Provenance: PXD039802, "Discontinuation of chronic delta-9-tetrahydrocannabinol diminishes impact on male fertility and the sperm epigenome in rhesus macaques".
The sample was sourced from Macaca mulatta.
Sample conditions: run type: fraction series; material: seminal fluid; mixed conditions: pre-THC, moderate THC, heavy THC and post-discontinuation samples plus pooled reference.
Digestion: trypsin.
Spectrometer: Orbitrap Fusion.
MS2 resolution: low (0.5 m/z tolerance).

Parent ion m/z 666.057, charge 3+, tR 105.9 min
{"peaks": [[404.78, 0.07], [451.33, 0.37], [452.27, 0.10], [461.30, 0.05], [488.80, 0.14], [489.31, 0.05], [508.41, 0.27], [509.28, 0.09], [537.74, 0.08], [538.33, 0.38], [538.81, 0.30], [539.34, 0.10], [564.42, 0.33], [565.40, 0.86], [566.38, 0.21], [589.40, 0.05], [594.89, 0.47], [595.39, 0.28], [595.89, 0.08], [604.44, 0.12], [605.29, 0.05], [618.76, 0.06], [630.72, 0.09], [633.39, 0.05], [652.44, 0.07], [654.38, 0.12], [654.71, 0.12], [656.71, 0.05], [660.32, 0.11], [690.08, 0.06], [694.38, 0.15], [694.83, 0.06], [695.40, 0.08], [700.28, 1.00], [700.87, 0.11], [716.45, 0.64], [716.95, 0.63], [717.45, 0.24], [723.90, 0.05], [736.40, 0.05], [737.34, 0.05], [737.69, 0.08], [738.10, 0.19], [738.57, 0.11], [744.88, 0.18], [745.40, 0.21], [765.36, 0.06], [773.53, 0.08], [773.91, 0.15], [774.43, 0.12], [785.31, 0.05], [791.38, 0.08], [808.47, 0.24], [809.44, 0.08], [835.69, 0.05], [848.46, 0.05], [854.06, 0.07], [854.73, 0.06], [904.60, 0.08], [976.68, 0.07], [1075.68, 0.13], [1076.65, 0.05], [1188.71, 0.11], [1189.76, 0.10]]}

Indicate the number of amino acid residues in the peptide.
The peptide is 12 residues long.

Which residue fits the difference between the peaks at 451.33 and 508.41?
The interval measures 57.08 and matches glycine (G), residue mass 57.02.

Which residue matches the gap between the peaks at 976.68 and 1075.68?
That is a gap of 99.00, so it matches valine (V) (residue mass 99.07).

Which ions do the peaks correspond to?
451.33: y1 +K[TMTpro], 508.41: y2 +G, 565.40: y3 +G, 694.38: y4 +E, 808.47: y5 +N, 404.78: y5(2+), 461.30: y6(2+) +I, 604.44: b2 +[TMTpro]-LW, 848.46: b4 +PF, 976.68: b5 +Q, 488.80: b5(2+), 1075.68: b6 +V, 538.33: b6(2+), 1188.71: b7 +I, 594.89: b7(2+), 716.45: b9(2+) +NE, 745.40: b10(2+) +G, 773.91: b11(2+) +G, 791.38: y5-NH3, 660.32: precursor-H2O(3+), 452.27: y1 isotope, 509.28: y2 isotope, 566.38: y3 isotope, 605.29: b2 isotope, 809.44: y5 isotope, 1076.65: b6 isotope, 1189.76: b7 isotope

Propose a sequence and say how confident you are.
[TMTpro]-LWPFQVINEGGK[TMTpro]
How sure: very high
Alternatives: none in contention

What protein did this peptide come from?
Heat shock 70 kDa protein 1-like (HSPA1L, F7CZ86), residues 91 to 102; the same sequence is also encoded elsewhere (other genes: 2).

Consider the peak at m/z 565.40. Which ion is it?
Ion y3 is the peak at m/z 565.40: the last 3 residues (GGK), charge 1+.